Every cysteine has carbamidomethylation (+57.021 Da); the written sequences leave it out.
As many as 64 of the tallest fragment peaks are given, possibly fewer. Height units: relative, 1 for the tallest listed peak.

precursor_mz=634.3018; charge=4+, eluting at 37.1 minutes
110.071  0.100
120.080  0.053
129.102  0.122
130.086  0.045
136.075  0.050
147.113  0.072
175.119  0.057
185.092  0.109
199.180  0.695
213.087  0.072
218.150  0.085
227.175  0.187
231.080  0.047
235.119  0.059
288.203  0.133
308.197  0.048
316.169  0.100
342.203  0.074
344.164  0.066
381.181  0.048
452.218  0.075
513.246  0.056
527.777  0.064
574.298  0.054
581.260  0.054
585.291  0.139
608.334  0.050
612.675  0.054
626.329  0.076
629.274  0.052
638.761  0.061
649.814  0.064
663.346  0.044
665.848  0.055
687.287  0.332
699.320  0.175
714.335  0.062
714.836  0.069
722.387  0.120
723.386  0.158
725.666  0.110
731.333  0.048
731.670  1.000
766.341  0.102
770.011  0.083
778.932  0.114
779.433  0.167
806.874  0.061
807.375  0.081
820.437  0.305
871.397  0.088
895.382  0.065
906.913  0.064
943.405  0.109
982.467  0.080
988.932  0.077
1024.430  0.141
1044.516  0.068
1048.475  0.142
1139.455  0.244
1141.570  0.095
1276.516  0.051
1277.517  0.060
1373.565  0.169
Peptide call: LLDPPLHEFVPHDEEGQEAM[+31.9898]AK (confidence 90%)
Chemical formula: C111H168N28O38S
Theoretical neutral mass: 2533.1795 Da
Error: -0.6 ppm
Backbone bonds with an ion: 15 of 21
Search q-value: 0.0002
Measured neutral mass: 2533.178 Da
Fragment assignments: imm H (110.071), imm F (120.080), y1-H2O (129.102), y1-NH3 (130.086), y1 (147.113), int DP-CO (185.092), a2 (199.180), int DP (213.087), y2 (218.150), b2 (227.175), int PH (235.119), int PPL (308.197), b3 (342.203), y3 (381.181), y4 (452.218), int HEFV (513.246), int PPLHE (574.298), y5 (581.260), y16(3+) (629.274), y11(2+) (638.761), y12(2+) (687.287), y18(3+) (699.320), int PLHEFV (723.386), y19(3+) (731.670), y7 (766.341), y20(3+) (770.011), y8 (895.382), y16(2+) (943.405), y9 (1024.430), y18(2+) (1048.475), y10 (1139.455), y11 (1276.516), y11+i (1277.517), y12 (1373.565)

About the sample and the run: The sample was obtained from Prevotella intermedia ATCC 25611 = DSM 20706. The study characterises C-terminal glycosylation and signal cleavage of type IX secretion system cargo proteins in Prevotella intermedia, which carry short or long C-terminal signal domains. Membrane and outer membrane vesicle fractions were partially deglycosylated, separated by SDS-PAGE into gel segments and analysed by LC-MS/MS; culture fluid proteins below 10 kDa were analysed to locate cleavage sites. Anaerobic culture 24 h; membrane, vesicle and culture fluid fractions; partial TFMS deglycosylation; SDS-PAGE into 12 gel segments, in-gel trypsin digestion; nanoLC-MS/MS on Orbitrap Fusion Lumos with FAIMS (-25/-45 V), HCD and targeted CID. Conditions of this sample: strain: ATCC 25611; medium: brain-heart infusion and tryptic soy broth with hemin, vitamin K and cysteine; time: 24 h growth. Protein cleavage by trypsin. Measured on Orbitrap Fusion Lumos.